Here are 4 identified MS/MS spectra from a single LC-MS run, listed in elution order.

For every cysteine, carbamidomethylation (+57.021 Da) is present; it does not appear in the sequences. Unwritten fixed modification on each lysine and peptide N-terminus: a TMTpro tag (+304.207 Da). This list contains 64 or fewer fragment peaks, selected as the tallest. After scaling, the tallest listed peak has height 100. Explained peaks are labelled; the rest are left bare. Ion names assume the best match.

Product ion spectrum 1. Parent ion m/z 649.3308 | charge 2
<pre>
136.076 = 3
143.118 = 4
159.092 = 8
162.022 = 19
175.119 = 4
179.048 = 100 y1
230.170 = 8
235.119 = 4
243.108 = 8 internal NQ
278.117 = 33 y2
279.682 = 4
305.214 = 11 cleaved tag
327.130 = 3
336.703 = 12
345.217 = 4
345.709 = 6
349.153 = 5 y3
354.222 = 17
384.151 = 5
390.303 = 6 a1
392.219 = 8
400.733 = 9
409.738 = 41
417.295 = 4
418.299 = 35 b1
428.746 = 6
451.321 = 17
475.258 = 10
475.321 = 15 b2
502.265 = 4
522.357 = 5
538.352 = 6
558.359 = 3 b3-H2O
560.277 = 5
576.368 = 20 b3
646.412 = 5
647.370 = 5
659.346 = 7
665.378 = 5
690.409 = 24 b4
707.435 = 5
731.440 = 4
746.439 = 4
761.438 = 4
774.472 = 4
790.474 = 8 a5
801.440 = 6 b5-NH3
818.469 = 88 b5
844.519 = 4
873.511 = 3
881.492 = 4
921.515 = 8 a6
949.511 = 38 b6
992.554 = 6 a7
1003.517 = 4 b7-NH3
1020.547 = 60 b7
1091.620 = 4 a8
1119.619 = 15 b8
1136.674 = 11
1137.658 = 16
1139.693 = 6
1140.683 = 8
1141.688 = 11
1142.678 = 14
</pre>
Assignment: IGTNQMAVC (0.99)
PTMs: only the fixed ones
Chemical formula: C47[13C]7H93N13[15N]2O17S2
Error: -1.6 ppm
Specificity: one end was not made by the enzyme

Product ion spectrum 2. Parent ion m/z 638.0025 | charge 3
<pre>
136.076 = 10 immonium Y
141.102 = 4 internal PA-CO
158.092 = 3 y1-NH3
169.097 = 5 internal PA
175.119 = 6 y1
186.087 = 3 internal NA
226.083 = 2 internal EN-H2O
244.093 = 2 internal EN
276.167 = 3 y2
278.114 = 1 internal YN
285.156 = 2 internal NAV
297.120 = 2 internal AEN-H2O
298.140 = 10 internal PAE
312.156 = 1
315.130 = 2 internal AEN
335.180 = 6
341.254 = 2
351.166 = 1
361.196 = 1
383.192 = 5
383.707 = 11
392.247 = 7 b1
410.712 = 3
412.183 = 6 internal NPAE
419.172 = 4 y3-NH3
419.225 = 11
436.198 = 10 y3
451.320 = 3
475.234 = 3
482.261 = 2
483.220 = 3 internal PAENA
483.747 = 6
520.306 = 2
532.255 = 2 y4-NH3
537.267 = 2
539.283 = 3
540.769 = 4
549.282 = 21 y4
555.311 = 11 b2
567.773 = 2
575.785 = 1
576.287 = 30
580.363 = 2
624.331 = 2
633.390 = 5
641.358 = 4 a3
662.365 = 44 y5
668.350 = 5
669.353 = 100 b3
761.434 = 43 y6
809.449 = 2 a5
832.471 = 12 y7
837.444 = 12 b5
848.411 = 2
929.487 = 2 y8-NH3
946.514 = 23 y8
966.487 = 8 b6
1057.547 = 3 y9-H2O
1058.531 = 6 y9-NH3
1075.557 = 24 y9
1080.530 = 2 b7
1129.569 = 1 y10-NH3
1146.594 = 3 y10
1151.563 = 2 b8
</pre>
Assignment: SYNPAENAVLLCTR (0.99)
PTMs: only the fixed ones
Chemical formula: C76[13C]7H135N21[15N]2O26S
Error: +0.6 ppm
Specificity: one end was not made by the enzyme

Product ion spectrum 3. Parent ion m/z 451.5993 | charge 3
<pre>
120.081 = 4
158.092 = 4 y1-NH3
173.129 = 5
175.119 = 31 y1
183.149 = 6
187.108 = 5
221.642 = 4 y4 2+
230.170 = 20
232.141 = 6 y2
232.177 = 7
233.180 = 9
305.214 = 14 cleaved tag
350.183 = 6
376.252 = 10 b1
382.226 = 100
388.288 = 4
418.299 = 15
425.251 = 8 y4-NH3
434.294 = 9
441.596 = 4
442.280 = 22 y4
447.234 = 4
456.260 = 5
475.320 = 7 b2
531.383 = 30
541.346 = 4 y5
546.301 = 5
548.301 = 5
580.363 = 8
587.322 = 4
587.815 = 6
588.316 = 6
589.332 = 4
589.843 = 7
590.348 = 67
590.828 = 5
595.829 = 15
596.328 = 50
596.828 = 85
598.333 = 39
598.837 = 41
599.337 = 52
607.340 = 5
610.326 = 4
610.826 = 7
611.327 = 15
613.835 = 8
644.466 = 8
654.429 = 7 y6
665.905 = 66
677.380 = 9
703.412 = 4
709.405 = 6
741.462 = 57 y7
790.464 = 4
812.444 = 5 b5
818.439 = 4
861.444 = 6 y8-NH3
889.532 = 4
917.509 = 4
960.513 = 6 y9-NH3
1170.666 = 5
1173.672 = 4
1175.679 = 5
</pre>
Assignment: AVDSLVPIGR with a sodium ion in place of a proton (+21.982 Da) (unlocalised) (0.90)

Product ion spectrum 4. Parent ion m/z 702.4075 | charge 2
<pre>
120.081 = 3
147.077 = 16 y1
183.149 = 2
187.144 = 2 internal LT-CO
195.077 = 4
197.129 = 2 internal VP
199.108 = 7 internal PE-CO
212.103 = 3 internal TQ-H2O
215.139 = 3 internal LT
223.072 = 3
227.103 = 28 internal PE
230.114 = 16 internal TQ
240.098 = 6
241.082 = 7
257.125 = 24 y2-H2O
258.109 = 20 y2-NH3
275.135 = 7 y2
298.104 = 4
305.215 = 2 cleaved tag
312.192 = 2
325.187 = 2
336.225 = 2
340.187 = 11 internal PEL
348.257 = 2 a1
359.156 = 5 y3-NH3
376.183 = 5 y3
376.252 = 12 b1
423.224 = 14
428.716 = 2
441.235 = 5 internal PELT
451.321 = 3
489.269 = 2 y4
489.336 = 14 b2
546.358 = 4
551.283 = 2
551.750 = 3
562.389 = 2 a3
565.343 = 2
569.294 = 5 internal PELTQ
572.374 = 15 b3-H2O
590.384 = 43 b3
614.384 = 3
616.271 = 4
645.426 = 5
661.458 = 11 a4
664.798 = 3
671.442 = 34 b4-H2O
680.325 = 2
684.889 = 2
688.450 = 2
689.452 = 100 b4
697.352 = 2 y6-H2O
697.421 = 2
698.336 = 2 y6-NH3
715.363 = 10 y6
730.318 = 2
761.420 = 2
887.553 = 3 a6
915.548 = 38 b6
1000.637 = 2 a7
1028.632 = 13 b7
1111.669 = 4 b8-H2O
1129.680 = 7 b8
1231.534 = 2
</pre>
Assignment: ALTVPELTQQ (0.99)
PTMs: only the fixed ones
Chemical formula: C56[13C]7H107N13[15N]2O20
Error: +0.9 ppm
Specificity: one end was not made by the enzyme

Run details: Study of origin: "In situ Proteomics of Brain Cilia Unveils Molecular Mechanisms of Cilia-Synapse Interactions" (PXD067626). The analysed material came from Mus musculus. Streptavidin bead enrichment of biotinylated proteins, on-bead trypsin digestion, TMTpro labelling, pooling, high-pH reversed-phase fractionation (6 or 12 fractions); nanoLC on Accucore C18 with FAIMS on Orbitrap Exploris 480 or Ascend, HCD MS2. Recorded for this sample: extract: streptavidin-enriched biotinylated proteins; fraction: fraction 6. The proteins had been digested by trypsin. Fragmented by HCD.